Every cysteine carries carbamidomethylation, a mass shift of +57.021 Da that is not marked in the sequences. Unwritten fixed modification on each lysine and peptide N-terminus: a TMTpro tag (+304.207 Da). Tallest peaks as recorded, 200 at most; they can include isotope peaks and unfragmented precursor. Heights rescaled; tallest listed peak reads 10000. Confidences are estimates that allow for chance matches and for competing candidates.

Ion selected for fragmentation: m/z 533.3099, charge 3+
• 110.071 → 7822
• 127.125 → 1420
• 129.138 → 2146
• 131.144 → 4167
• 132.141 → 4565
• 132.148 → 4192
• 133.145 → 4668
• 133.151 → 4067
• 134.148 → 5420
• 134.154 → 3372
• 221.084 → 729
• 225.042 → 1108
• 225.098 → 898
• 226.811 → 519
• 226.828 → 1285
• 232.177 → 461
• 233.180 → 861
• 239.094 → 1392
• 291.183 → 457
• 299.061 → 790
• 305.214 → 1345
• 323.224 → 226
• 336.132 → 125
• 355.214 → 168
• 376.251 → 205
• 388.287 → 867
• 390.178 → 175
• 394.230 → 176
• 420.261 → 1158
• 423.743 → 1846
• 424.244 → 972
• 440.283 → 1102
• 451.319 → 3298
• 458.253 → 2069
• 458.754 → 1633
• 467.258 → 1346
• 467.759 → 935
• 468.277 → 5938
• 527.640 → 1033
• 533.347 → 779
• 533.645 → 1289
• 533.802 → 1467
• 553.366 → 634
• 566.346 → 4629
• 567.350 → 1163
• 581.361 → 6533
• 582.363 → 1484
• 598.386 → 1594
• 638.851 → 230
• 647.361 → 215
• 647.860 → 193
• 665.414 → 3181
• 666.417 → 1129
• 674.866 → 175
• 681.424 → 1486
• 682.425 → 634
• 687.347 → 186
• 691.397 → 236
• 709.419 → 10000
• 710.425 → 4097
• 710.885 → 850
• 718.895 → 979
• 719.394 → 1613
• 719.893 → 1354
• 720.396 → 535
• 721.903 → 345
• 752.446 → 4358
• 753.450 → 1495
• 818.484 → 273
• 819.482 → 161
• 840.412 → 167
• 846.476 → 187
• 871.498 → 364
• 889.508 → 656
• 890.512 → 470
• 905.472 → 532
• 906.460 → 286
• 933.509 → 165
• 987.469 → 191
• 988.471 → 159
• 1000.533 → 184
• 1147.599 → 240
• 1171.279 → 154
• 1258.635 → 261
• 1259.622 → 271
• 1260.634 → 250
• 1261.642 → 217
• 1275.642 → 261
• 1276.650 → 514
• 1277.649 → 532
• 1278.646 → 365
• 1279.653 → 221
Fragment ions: 451.319 = y1 +K | 566.346 = y2 +D | 665.414 = y3 +V | 752.446 = y4 +S | 889.508 = y5 +H | 468.277 = b1 +Y | 581.361 = b2 +L | 709.419 = b3 +Q | 846.476 = b4 +H | 423.743 = b4++ | 933.509 = b5 +S | 467.258 = b5++ | 1147.599 = b7 +VD | 871.498 = y5-H2O | 1000.533 = y6-NH3 | 458.253 = b5-H2O++ | 440.283 = a1 | 553.366 = a2 | 681.424 = a3 | 818.484 = a4 | 527.640 = parent-NH3+++ | 225.098 = int(HS) | 110.071 = H immonium | 305.214 = whole tag | 127.125 = tag reporter | 129.138 = tag reporter | 131.144 = tag reporter | 132.141 = tag reporter | 132.148 = tag reporter | 133.145 = tag reporter | 133.151 = tag reporter | 134.148 = tag reporter | 134.154 = tag reporter | 424.244 = b4++ iso1 | 458.754 = b5-H2O++ iso1 | 467.759 = b5++ iso1 | 567.350 = y2 iso1 | 582.363 = b2 iso1 | 666.417 = y3 iso1 | 682.425 = a3 iso1 | 710.425 = b3 iso1 | 753.450 = y4 iso1 | 819.482 = a4 iso1 | 890.512 = y5 iso1
Leading candidate: YLQHSVDK (0.99)
Elemental formula: C60[13C]14H118N14[15N]4O20
Monoisotopic mass: 1596.9121 Da
Explained intensity: 80%
Backbone bonds with an ion: 7 of 7

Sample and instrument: Digest: trypsin. Measurements were performed with Orbitrap Fusion Lumos as the instrument.